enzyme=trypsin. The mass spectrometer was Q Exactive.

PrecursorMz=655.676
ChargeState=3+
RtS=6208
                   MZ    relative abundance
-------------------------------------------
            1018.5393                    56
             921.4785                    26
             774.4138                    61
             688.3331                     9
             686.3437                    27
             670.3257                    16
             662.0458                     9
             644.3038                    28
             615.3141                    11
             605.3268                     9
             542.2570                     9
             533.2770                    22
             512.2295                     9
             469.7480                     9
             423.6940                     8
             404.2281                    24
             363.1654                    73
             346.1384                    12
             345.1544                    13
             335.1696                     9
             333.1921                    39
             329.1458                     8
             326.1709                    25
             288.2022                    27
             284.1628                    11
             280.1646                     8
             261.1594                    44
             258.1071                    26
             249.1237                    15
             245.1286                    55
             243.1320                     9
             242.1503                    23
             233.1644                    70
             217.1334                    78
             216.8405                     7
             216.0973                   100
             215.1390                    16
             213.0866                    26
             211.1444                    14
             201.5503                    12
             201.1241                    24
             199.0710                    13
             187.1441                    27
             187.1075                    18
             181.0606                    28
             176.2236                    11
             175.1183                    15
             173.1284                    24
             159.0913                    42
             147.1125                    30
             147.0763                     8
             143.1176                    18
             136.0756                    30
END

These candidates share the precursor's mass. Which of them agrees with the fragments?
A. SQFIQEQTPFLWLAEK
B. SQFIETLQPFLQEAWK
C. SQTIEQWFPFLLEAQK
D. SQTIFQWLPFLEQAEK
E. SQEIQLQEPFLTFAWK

Candidate B.

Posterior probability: 99%
Annotation: y(1) 147.1125, Imm-W 159.0913, internal-TL-CO 187.1441, b(2)-NH3 199.0710, internal-TL 215.1390, b(2) 216.0973, internal-PF-CO 217.1334, internal-FI-CO 233.1644, internal-LQ 242.1503, internal-IE 243.1320, internal-PF 245.1286, internal-QE 258.1071, internal-FI 261.1594, internal-QEA 329.1458, y(2) 333.1921, a(3) 335.1696, b(3)-H2O 345.1544, b(3)-NH3 346.1384, b(3) 363.1654, y(3) 404.2281, internal-PFLQE 615.3141, y(5)-NH3 644.3038, b(6)-H2O 688.3331, y(6) 774.4138, y(7) 921.4785, y(8) 1018.5393